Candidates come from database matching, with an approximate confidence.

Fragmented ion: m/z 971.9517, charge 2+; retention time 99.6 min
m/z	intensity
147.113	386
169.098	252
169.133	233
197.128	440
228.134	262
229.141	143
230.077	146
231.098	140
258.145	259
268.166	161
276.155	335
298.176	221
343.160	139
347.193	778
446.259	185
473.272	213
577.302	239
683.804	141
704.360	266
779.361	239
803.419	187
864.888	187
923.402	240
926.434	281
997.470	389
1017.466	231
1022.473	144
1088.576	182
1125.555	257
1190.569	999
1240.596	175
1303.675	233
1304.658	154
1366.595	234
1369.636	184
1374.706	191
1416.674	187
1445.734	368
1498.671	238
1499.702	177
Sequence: LTTEEEDKAFSDMVAEK
Confidence: 99%
Alternative assignments: none
Mods: none
Formula: C82H131N19O33S
Error: +0.6 ppm
Intensity explained: 53%
Bonds covered: 13 of 16
Peak identities:
- 147.113: y(1)
- 276.155: y(2)
- 347.193: y(3)
- 446.259: y(4)
- 577.302: y(5)
- 779.361: y(7)
- 926.434: y(8)
- 997.470: y(9)
- 1125.555: y(10)
- 1240.596: y(11)
- 1369.636: y(12)
- 1498.671: y(13)
- 864.888: y(15)(2+)
- 1017.466: b(9)
- 1366.595: b(12)
- 683.804: b(12)(2+)
- 258.145: y(2)-18
- 197.128: b(2)-18
- 298.176: b(3)-18
- 231.098: internal TE
Probable second peptide in the scan: DNLYEQKPEEVAPVIPAVSSTNNGESK (3+, m/z 972.48): b(2) 230.077, b(3) 343.160, y(9) 923.402, y(10) 1022.473, y(12) 1190.569, b(12) 1416.674

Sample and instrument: Sample from Arabidopsis thaliana. Sample details: material: seedlings; time: 8 days growth, 6 h biotin labelling; medium: liquid medium; extract: streptavidin-purified biotinylated proteins, on-bead trypsin digest. The peptides result from digestion with trypsin. The data come from Q Exactive Plus.